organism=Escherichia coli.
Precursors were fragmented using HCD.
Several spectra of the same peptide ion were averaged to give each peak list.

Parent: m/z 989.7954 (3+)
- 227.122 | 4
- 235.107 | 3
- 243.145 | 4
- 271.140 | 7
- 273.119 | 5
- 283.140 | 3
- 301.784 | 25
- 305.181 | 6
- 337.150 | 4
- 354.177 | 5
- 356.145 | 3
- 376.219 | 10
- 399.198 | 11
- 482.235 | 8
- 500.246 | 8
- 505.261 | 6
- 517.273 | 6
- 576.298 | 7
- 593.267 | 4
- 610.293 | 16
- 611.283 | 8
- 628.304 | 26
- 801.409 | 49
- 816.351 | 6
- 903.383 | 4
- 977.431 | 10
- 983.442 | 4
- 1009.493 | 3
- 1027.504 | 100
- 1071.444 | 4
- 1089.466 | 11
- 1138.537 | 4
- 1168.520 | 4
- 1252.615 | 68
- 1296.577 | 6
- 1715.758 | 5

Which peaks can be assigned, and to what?
305.18 (y_3 +GTK); 376.22 (y_4 +A); 505.26 (y_5 +E); 576.30 (y_6 +A); 801.41 (y_8 +PQ); 1027.50 (y_10 +PE); 1252.62 (y_12 +PQ); 271.14 (b_4); 399.20 (b_5 +Q); 500.25 (b_6 +T); 628.30 (b_7 +Q); 983.44 (b_10 +PEE); 1168.52 (b_12 +GQ); 1296.58 (b_13 +Q); 1715.76 (b_17); 1009.49 (y_10-H2O); 1138.54 (y_11-NH3); 482.24 (b_6-H2O); 610.29 (b_7-H2O); 611.28 (b_7-NH3); 243.15 (a_4); 235.11 (int(FS)); 273.12 (int(SGQ)); 283.14 (int(GQP)); 354.18 (int(QPQ)); 356.15 (int(PEE))

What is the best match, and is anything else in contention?
AAGAQTQPEEGQQFSGQPQPEPQAEAGTK
Est. probability: 0.99
Not ruled out: none in contention

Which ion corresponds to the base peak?
It is y_10 at m/z 1027.504: the last 10 residues (PEPQAEAGTK), charge 1+.

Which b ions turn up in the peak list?
b4, b5, b6, b7, b10, b12, b13 and b17.